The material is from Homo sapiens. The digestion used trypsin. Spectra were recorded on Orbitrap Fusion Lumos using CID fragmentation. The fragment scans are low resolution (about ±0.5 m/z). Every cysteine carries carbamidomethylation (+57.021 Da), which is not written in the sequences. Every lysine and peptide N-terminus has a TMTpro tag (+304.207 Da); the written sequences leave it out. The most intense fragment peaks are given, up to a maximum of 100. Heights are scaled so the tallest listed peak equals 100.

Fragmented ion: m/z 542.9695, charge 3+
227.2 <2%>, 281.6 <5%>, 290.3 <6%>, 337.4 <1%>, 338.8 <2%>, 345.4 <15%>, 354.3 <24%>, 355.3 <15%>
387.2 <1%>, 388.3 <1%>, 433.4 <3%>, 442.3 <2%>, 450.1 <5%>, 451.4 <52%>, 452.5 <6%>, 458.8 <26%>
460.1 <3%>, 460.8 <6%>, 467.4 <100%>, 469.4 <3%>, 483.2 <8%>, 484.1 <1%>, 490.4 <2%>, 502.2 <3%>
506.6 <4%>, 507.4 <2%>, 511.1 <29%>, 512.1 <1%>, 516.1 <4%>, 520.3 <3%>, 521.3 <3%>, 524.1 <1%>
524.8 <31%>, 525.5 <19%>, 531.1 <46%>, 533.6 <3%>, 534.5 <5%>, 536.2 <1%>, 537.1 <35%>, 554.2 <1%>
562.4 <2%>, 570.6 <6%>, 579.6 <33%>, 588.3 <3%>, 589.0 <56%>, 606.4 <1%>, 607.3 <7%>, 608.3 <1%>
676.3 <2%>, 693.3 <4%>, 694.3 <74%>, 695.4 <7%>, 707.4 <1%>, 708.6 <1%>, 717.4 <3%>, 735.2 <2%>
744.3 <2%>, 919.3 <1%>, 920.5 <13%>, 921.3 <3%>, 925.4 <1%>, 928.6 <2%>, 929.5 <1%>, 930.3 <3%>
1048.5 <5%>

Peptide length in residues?
Length: 9 residues.

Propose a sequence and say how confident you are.
QSSSPEQQK (99%)

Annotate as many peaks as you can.
467.4: y5++; 694.3: b4; 589.0: b8++; 451.4: y1; 537.1: prec-H2O+++; 579.6: y2 or b8-H2O++; 524.8: b7++; 511.1: y6++; 354.3: y3++; 920.5: b6; 607.3: b3; 695.4: b4 13C; 290.3: y2++; 452.5: y1 13C; 460.8: b6++; 1048.5: b7; 921.3: b6 13C; 520.3: b2; 608.3: b3 13C

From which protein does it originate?
[F-actin]-monooxygenase MICAL1 (MICAL1, Q8TDZ2), residues 959 to 967.